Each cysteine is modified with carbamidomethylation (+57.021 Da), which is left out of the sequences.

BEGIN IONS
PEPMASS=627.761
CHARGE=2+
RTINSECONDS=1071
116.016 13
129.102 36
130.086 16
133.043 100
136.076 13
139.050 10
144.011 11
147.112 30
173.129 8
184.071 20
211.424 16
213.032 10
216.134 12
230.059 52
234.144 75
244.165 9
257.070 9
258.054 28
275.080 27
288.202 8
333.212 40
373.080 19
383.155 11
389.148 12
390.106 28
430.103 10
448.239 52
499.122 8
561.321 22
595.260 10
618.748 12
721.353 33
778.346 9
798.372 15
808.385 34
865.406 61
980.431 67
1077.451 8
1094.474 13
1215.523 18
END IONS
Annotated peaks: [(147.112, "y1 +K"), (234.144, "y2 +S"), (333.212, "y3 +V"), (448.239, "y4 +D"), (561.321, "y5 +I"), (721.353, "y6 +C"), (808.385, "y7 +S"), (865.406, "y8 +G"), (980.431, "y9 +D"), (1094.474, "y10 +N"), (275.080, "b2 +CN"), (390.106, "b3 +D"), (129.102, "y1-H2O"), (130.086, "y1-NH3"), (216.134, "y2-H2O"), (1077.451, "y10-NH3"), (257.070, "b2-H2O"), (258.054, "b2-NH3"), (373.080, "b3-NH3"), (430.103, "b4-NH3"), (133.043, "a1"), (618.748, "precursor-H2O 2+"), (389.148, "internal CID")]
Peptide call: CNDGSCIDVSK
Certainty: 99%
Other contenders: none
Intensity explained: 75%
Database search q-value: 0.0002
From protein: MAM and LDL-receptor class A domain-containing protein 2-like (LOC116297172, A0A6P8I808)
Precursor neutral mass: 1253.507 Da

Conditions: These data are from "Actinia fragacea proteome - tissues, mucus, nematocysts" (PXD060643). Source organism: Actinia fragacea. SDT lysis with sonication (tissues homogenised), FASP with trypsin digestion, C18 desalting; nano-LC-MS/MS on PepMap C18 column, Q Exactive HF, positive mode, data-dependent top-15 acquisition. Sample conditions: material: nematocysts; extract: SDT buffer protein extract, trypsin digest. Digestion: trypsin. Mass spectrometer used: Q Exactive HF.